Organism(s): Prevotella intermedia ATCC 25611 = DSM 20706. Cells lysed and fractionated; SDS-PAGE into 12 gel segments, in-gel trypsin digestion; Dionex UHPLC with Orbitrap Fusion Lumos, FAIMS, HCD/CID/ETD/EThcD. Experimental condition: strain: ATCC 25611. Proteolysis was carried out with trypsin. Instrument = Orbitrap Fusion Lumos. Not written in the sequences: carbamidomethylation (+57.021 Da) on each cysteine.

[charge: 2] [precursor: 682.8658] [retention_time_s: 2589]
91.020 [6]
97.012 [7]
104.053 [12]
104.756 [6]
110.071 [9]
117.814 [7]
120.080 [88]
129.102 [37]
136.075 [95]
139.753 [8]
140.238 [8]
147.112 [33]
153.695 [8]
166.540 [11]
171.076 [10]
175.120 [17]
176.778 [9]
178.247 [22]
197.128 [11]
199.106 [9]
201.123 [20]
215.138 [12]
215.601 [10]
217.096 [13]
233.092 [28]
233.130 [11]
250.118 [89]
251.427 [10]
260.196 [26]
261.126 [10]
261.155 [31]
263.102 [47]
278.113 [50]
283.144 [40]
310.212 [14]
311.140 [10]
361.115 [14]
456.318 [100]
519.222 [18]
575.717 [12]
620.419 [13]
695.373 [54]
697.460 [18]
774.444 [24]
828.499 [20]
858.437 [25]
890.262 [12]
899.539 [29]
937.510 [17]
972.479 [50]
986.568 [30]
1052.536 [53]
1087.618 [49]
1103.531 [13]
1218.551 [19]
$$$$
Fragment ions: 147.11 (y1+ +K), 260.20 (y2+ +L), 456.32 (y4+ +PV), 697.46 (y6+ +QI), 828.50 (y7+ +M), 899.54 (y8+ +A), 986.57 (y9+ +S), 1087.62 (y10+ +T), 278.11 (b2+ +NY), 129.10 (y1-H2O+), 519.22 (b5-H2O+), 250.12 (a2+), 197.13 (PV internal), 310.21 (IPV internal), 104.05 (immonium M), 136.08 (immonium Y)
Match: NYTSAMQIPVLK
Assignment confidence: 0.99
Calculated mass: 1363.7170 Da | Bond coverage: 8 of 11 | Protein: Large ribosomal subunit protein uL5 (rplE, A0A0H5B2S4) | Location: 23-34 | Taxon: Prevotella intermedia | Peptide ends: one end was not made by the enzyme | Order not fixed by the main ion series: N1-Y2, Q7-I8, P9-V10